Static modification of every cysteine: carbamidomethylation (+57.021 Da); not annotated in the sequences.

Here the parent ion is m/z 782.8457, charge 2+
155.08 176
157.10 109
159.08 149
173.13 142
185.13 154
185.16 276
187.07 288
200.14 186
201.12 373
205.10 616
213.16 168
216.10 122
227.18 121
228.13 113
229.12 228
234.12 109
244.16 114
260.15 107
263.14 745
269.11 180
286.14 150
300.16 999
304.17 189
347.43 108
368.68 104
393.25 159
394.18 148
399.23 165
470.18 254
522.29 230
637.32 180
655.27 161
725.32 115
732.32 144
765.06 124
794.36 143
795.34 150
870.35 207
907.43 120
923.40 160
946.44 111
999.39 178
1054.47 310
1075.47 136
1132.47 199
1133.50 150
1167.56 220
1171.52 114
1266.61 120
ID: FGVEGGTGQGGSHMPF
Assignment confidence: very likely, 90%
Other possibilities: none in contention
Elemental formula: C68H97N19O22S; Error: -0.5 ppm; Share of listed intensity explained: 26%; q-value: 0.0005; Protein's organism: Cupriavidus metallidurans; Peptide ends: one end was not made by the enzyme
Interpreted peaks:
155.08 176 unassigned
157.10 109 unassigned
159.08 149 unassigned
173.13 142 unassigned
185.13 154 unassigned
185.16 276 unassigned
187.07 288 unassigned
200.14 186 unassigned
201.12 373 unassigned
205.10 616 b2
213.16 168 unassigned
216.10 122 int. GGT
227.18 121 unassigned
228.13 113 unassigned
229.12 228 unassigned
234.12 109 unassigned
244.16 114 unassigned
260.15 107 unassigned
263.14 745 y2
269.11 180 unassigned
286.14 150 int. GVE
300.16 999 unassigned
304.17 189 b3
347.43 108 unassigned
368.68 104 unassigned
393.25 159 unassigned
394.18 148 y3
399.23 165 unassigned
470.18 254 unassigned
522.29 230 unassigned
637.32 180 unassigned
655.27 161 unassigned
725.32 115 unassigned
732.32 144 y7
765.06 124 unassigned
794.36 143 unassigned
795.34 150 unassigned
870.35 207 unassigned
907.43 120 unassigned
923.40 160 unassigned
946.44 111 unassigned
999.39 178 unassigned
1054.47 310 unassigned
1075.47 136 y11
1132.47 199 y12
1133.50 150 unassigned
1167.56 220 unassigned
1171.52 114 b13
1266.61 120 unassigned

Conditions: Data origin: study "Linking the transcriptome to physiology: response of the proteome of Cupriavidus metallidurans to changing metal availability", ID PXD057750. The material is from Cupriavidus metallidurans CH34. Sample conditions: medium: Tris-buffered mineral salt medium with sodium gluconate. Proteolytic enzyme: trypsin. Precursors were fragmented using HCD; instrument: Orbitrap Exploris 480.